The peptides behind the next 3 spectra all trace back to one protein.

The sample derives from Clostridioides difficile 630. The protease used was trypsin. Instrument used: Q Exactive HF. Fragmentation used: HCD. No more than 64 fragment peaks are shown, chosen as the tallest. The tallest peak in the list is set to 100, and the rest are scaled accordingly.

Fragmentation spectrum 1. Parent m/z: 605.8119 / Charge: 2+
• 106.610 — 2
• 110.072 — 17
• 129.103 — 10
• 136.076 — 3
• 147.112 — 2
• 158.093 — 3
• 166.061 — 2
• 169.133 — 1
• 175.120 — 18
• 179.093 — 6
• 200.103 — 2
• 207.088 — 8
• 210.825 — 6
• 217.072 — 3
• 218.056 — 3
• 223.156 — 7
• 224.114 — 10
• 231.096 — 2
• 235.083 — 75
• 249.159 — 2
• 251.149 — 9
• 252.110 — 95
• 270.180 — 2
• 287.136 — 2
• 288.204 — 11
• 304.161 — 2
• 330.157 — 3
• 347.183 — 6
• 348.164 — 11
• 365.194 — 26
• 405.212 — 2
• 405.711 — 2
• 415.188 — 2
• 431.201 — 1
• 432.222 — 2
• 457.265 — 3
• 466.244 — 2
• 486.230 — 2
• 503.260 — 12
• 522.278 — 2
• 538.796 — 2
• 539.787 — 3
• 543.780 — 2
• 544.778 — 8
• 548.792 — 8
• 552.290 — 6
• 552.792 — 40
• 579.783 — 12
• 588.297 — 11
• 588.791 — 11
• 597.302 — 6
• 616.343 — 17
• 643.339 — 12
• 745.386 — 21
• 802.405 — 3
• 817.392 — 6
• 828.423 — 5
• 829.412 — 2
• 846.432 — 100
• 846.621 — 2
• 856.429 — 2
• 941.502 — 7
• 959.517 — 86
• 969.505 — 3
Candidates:
- NHLTEIAQER: 0.99
What each peak is:
imm H: 110.072
y1-NH3: 158.093
y1: 175.120
int(AQ): 200.103
int(HL-CO): 223.156
a2: 224.114
int(TE): 231.096
b2-NH3: 235.083
int(HL): 251.149
b2: 252.110
y2-NH3: 287.136
y2: 304.161
b3-H2O: 347.183
b3-NH3: 348.164
b3: 365.194
y3: 432.222
int(LTEI): 457.265
b4: 466.244
y4-NH3: 486.230
y4: 503.260
y9-H2O^2: 539.787
y9^2: 548.792
precursor-NH3^2: 597.302
y5: 616.343
y6: 745.386
y7-H2O: 828.423
y7-NH3: 829.412
y7: 846.432
y8-H2O: 941.502
y8: 959.517

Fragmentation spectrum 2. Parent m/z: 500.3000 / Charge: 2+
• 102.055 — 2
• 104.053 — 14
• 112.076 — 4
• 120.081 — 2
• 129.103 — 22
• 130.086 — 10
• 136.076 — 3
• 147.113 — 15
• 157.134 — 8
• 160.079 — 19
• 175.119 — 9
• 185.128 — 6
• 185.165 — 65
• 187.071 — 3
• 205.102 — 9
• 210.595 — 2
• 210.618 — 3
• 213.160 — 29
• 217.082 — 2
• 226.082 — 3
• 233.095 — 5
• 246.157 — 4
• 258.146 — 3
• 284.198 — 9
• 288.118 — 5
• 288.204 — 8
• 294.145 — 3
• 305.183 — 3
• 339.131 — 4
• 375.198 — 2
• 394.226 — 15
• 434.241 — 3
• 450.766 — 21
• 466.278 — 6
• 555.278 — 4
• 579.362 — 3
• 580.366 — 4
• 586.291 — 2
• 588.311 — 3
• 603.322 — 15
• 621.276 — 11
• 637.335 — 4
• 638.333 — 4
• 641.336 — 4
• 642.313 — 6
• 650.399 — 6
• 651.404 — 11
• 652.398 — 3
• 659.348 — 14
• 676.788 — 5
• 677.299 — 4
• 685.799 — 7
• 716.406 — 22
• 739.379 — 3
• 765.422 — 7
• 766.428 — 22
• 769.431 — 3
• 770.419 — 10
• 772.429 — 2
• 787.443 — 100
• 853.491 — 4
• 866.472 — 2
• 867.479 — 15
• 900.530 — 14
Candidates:
- VLAINRGEK: 0.99
What each peak is:
imm E: 102.055
y1-H2O: 129.103
y1-NH3: 130.086
y1: 147.113
int(LA-CO): 157.134
int(LA): 185.128
a2: 185.165
int(GE): 187.071
b2: 213.160
y2-H2O: 258.146
b3: 284.198
y7^2: 394.226
y8^2: 450.766
y5-NH3: 586.291
y5: 603.322
b6-NH3: 650.399
y6: 716.406
y7-H2O: 769.431
y7-NH3: 770.419
y7: 787.443
b8: 853.491
y8: 900.530
Probable co-eluting peptide: MTDAIYRK/2 at m/z 499.26, with b2 233.095, y3 466.278, y4 579.362, y6 765.422, y7 866.472

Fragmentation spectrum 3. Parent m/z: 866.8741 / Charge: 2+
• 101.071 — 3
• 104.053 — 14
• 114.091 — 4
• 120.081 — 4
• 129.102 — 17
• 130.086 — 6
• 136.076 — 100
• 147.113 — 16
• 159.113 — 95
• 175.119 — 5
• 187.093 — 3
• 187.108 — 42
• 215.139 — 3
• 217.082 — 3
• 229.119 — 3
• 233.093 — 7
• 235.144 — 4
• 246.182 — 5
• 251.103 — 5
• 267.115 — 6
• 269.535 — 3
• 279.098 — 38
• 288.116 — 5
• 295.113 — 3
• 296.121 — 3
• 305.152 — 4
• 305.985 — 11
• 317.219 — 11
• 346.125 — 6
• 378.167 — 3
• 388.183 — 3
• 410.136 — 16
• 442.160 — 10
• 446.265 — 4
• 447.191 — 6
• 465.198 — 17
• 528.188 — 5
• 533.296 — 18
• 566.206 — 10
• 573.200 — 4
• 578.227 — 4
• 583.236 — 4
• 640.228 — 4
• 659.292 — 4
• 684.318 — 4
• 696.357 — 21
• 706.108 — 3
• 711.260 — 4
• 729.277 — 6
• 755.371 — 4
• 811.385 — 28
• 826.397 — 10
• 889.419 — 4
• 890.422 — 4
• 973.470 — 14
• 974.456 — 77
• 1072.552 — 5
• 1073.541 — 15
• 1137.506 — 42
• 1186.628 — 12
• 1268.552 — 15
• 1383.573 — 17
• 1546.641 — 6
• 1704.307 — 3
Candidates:
- SVYDMYYDYSEAVK: 0.99
What each peak is:
imm M: 104.053
y1-H2O: 129.102
y1-NH3: 130.086
imm Y: 136.076
y1: 147.113
a2: 159.113
b2: 187.108
int(SE): 217.082
int(YS-H2O): 233.093
y2: 246.182
int(YS): 251.103
int(MY-CO): 267.115
int(YD): 279.098
int(MY): 295.113
y3: 317.219
int(VYD): 378.167
int(YDM): 410.136
int(YYD): 442.160
y4: 446.265
b4-H2O: 447.191
b4: 465.198
y5: 533.296
int(YDMY): 573.200
b5-H2O: 578.227
y6: 696.357
y7: 811.385
y8: 974.456
y9: 1137.506
y10: 1268.552
y11: 1383.573
y12: 1546.641

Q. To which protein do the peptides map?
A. S1 RNA-binding domain-containing protein (CD630_01450, Q18CN4).

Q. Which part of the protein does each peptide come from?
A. SVYDMYYDYSEAVK (197-210), VLAINRGEK (217-225), NHLTEIAQER (282-291).

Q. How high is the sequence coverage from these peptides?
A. Residue count: 33 covered of 713 total (5%).